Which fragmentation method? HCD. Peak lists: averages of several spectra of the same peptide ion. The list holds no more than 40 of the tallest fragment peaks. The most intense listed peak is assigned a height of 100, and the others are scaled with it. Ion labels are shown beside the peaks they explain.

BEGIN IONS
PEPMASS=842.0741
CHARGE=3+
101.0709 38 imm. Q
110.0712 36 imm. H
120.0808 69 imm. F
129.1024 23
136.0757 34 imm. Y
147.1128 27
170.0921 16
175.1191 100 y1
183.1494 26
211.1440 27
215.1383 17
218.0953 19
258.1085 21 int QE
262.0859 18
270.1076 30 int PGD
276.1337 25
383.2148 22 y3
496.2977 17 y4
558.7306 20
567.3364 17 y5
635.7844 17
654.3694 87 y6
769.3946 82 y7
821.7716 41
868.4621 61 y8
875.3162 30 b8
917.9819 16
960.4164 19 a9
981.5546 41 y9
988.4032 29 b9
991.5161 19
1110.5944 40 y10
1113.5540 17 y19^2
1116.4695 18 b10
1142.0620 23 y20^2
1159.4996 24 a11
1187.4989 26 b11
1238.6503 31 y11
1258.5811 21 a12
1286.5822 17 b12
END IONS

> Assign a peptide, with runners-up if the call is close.
SGPGDEFYLQAVQELVDSALAHR and a sodium ion in place of a proton (+21.982 Da), position not fixed by the fragments [99%]

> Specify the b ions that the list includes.
b8, b9, b10, b11 and b12.